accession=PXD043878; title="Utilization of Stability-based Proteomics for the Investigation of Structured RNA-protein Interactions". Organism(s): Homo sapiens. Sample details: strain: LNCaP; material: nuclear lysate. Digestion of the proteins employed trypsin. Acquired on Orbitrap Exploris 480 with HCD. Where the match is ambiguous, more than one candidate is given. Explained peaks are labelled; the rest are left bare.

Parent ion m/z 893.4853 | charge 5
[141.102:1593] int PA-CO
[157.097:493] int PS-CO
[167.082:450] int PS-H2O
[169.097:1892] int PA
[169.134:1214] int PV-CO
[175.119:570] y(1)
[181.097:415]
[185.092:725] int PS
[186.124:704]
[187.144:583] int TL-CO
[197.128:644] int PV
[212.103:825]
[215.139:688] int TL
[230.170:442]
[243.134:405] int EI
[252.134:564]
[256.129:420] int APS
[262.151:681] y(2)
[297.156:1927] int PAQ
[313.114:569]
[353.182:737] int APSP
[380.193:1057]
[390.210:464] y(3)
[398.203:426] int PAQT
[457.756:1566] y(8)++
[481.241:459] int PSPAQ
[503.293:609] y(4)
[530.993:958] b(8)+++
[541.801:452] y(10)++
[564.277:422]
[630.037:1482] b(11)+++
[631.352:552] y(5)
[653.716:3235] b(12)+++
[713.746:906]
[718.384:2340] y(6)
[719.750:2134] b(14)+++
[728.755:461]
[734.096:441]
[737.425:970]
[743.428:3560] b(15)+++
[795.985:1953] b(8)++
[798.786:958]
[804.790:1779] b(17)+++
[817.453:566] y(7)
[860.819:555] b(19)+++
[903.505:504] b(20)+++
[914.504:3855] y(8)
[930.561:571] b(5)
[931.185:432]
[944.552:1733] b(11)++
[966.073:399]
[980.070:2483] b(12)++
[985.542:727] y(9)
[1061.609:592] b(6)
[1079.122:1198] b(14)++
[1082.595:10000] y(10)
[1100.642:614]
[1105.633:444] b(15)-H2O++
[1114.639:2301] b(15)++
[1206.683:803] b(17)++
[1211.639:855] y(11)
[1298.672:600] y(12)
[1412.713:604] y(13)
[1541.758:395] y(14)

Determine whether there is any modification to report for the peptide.
Yes, it has a TMTpro tag on the N-terminus and a TMTpro tag on K8.

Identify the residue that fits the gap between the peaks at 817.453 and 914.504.
The gap amounts to 97.051; the matching residue is proline (P) at residue mass 97.053.

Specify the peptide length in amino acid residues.
36 residues in total.

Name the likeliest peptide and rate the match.
[+304.2071]-RVEIQMPK[+304.2071]PAEAPTAPSPAQTLENSEPAPVSQLQSR - near certain

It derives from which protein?
Septin-9 (SEPTIN9, Q9UHD8), residues 187 to 222.

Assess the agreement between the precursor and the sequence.
Error +2.8 ppm vs. calculated m/z 893.4828.

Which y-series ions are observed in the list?
y1, y2, y3, y4, y5, y6, y7, y8, y9, y10, y11, y12, y13 and y14.